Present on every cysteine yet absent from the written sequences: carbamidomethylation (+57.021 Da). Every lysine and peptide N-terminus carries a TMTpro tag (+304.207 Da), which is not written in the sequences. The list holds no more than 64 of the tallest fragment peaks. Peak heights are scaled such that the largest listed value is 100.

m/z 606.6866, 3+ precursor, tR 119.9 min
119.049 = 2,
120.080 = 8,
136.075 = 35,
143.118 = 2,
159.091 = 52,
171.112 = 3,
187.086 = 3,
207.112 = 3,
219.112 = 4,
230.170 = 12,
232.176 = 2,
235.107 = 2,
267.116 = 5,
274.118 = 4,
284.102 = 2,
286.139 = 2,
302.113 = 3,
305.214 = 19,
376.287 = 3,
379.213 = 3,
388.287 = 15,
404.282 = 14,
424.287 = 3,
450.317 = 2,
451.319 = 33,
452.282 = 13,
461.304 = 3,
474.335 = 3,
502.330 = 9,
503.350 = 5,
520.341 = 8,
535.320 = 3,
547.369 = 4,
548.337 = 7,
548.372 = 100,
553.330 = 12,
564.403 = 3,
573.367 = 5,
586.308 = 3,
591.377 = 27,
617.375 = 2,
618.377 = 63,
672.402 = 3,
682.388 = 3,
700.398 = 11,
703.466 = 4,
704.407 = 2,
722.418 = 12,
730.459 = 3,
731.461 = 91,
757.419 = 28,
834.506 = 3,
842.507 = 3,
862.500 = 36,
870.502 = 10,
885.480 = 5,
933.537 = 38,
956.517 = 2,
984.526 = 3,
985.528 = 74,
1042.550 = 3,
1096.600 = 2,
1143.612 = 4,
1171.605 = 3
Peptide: FTFGLDWVPK (near certain, 99%)
PTMs: only the fixed ones
Formula: C77[13C]14H134N14[15N]4O20
Mass error: +0.4 ppm
Share of listed intensity explained: 47%
Bond coverage: 9 of 9
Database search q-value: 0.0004
Taxon: Mus musculus
Order not fixed by the main ion series: none
Fragment assignments:
119.049 = 2 [?],
120.080 = 8 [imm. F],
136.075 = 35 [?],
143.118 = 2 [internal GL-CO],
159.091 = 52 [imm. W],
171.112 = 3 [internal GL],
187.086 = 3 [?],
207.112 = 3 [?],
219.112 = 4 [?],
230.170 = 12 [?],
232.176 = 2 [?],
235.107 = 2 [?],
267.116 = 5 [?],
274.118 = 4 [internal DW-CO],
284.102 = 2 [?],
286.139 = 2 [internal GLD],
302.113 = 3 [internal DW],
305.214 = 19 [cleaved tag],
376.287 = 3 [?],
379.213 = 3 [?],
388.287 = 15 [?],
404.282 = 14 [?],
424.287 = 3 [a1+],
450.317 = 2 [?],
451.319 = 33 [y1+],
452.282 = 13 [b1+],
461.304 = 3 [?],
474.335 = 3 [?],
502.330 = 9 [?],
503.350 = 5 [?],
520.341 = 8 [?],
535.320 = 3 [b2-H2O+],
547.369 = 4 [?],
548.337 = 7 [?],
548.372 = 100 [y2+],
553.330 = 12 [b2+],
564.403 = 3 [?],
573.367 = 5 [?],
586.308 = 3 [?],
591.377 = 27 [?],
617.375 = 2 [?],
618.377 = 63 [?],
672.402 = 3 [a3+],
682.388 = 3 [b3-H2O+],
700.398 = 11 [b3+],
703.466 = 4 [?],
704.407 = 2 [?],
722.418 = 12 [?],
730.459 = 3 [?],
731.461 = 91 [?],
757.419 = 28 [b4+],
834.506 = 3 [?],
842.507 = 3 [a5+],
862.500 = 36 [?],
870.502 = 10 [b5+],
885.480 = 5 [?],
933.537 = 38 [?],
956.517 = 2 [?],
984.526 = 3 [?],
985.528 = 74 [b6+],
1042.550 = 3 [?],
1096.600 = 2 [?],
1143.612 = 4 [a7+],
1171.605 = 3 [b7+]

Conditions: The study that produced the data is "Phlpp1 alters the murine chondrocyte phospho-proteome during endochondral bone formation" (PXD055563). This one is from Mus musculus. Experimental condition: material: chondrocytes; extract: total protein (unenriched); fraction: 12. Digestion: trypsin. Instrument = Orbitrap Fusion Lumos.